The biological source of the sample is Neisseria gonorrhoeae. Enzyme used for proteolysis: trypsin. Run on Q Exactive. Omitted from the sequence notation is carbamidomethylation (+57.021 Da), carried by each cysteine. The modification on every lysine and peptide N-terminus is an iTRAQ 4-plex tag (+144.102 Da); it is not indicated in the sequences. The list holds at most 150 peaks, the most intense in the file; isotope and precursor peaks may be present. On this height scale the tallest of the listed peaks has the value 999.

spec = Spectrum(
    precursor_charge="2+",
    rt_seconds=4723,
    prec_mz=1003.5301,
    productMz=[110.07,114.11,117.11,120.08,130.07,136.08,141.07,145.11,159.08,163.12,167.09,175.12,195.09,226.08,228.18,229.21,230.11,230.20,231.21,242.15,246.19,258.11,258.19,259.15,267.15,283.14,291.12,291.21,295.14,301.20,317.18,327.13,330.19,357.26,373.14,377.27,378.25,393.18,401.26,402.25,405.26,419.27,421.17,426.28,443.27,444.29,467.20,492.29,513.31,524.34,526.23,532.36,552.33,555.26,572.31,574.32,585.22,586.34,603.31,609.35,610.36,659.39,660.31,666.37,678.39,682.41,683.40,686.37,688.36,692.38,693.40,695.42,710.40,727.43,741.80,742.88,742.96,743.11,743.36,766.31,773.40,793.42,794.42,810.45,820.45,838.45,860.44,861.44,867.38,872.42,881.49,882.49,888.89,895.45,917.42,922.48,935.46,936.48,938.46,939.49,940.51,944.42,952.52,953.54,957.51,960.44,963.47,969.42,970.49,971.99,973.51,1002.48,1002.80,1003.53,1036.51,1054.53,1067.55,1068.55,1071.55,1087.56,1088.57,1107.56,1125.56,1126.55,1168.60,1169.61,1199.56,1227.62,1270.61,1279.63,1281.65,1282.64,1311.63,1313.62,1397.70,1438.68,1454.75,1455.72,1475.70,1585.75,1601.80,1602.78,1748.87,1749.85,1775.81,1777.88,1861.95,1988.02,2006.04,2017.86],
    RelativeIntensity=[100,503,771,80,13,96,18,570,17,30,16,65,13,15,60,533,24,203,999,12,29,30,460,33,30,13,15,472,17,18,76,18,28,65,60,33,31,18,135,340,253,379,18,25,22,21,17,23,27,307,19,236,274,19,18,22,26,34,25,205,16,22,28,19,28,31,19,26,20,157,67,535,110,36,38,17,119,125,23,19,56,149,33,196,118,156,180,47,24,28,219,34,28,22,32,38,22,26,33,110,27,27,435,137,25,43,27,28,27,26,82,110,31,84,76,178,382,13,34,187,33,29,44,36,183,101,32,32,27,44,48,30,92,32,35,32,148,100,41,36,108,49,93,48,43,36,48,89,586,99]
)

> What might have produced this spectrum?
LFFGTQTN[Deamidated]AADYIQK
Estimated confidence: confident, 99%

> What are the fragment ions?
114.11 (tag reporter), 117.11 (tag reporter), 120.08 (imm. F), 136.08 (imm. Y), 141.07 (internal GT-H2O), 145.11 (cleaved tag), 159.08 (internal GT), 230.11 (internal TQ), 230.20 (a1), 242.15 (internal IQ), 258.11 (internal N[Deamidated]AA), 258.19 (b1), 267.15 (internal FF-CO), 291.21 (y1), 295.14 (internal FF), 373.14 (internal N[Deamidated]AAD), 377.27 (a2), 401.26 (y2-H2O), 402.25 (y2-NH3), 405.26 (b2), 419.27 (y2), 421.17 (internal AADY), 524.34 (a3), 532.36 (y3), 552.33 (b3), 609.35 (b4), 610.36 (b4 isotope), 678.39 (y4-NH3), 682.41 (a5), 692.38 (b5-H2O), 695.42 (y4), 710.40 (b5), 793.42 (y5-NH3), 794.42 (y5-NH3 isotope), 810.45 (y5), 820.45 (b6-H2O), 838.45 (b6), 881.49 (y6), 882.49 (y6 isotope), 922.48 (b7-NH3), 939.49 (b7), 952.52 (y7), 1003.53 (precursor(2+)), 1036.51 (b8-H2O), 1054.53 (b8), 1067.55 (y8), 1068.55 (y8 isotope), 1107.56 (b9-H2O), 1125.56 (b9), 1168.60 (y9), 1279.63 (y10-NH3), 1311.63 (b11), 1397.70 (y11), 1454.75 (y12), 1601.80 (y13), 1748.87 (y14), 2006.04 (precursor)

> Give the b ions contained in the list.
b1, b2, b3, b4, b5, b6, b7, b8, b9 and b11.

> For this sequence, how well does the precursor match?
We calculate m/z 1003.5273, so the error is +2.8 ppm.

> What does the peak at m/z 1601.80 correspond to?
The signal at m/z 1601.80 corresponds to y13, namely the last 13 residues (FGTQTNAADYIQK), charge 1+.